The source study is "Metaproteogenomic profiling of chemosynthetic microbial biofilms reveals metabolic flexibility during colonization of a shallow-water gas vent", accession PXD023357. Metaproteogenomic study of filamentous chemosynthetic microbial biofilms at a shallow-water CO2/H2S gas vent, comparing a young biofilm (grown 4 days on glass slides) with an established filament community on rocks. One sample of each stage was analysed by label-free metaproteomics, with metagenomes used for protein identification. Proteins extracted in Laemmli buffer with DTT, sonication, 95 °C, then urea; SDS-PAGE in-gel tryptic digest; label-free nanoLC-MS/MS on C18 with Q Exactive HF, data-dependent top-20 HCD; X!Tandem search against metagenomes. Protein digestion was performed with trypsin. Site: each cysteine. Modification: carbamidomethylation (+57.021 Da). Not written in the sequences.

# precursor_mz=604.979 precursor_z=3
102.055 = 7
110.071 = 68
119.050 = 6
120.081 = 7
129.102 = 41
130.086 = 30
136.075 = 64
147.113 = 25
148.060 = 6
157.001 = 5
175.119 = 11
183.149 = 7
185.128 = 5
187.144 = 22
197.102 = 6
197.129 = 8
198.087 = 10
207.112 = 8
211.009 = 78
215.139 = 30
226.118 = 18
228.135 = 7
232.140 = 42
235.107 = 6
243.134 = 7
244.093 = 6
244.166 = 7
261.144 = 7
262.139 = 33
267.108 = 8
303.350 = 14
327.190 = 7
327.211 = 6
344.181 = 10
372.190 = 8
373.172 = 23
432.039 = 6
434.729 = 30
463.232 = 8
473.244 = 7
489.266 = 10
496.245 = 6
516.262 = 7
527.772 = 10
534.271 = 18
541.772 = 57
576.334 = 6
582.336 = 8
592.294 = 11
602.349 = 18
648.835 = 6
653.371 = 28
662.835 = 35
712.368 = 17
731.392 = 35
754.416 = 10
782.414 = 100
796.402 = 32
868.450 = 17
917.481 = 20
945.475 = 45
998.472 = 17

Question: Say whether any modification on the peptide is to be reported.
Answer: Negative.

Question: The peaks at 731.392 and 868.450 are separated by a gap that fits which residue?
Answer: The gap equals 137.058 and corresponds to histidine (H), which has a residue mass of 137.059.

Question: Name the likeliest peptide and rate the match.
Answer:
* GRLPSAAEYHEIVQDK (confidence 99%)

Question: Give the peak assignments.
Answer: {"y1": 147.113, "y2": 262.139, "y4": 489.266, "y5": 602.349, "y6": 731.392, "y7": 868.450, "y7(2+)": 434.729, "y8(2+)": 516.262, "y13(3+)": 496.245, "b3": 327.211, "b6": 582.336, "b7": 653.371, "b7(2+)": 327.190, "b8": 782.414, "b9": 945.475, "b9(2+)": 473.244, "b10(2+)": 541.772, "b12(2+)": 662.835, "b13(2+)": 712.368, "y1-H2O": 129.102, "y1-NH3": 130.086, "y3-H2O": 372.190, "y3-NH3": 373.172, "b2-NH3": 197.102, "a8": 754.416, "a9": 917.481, "int(EI-CO)": 215.139, "int(VQ)": 228.135, "int(EI)": 243.134, "int(QD)": 244.093, "int(HE)": 267.108, "imm. E": 102.055, "imm. H": 110.071, "imm. Y": 136.075}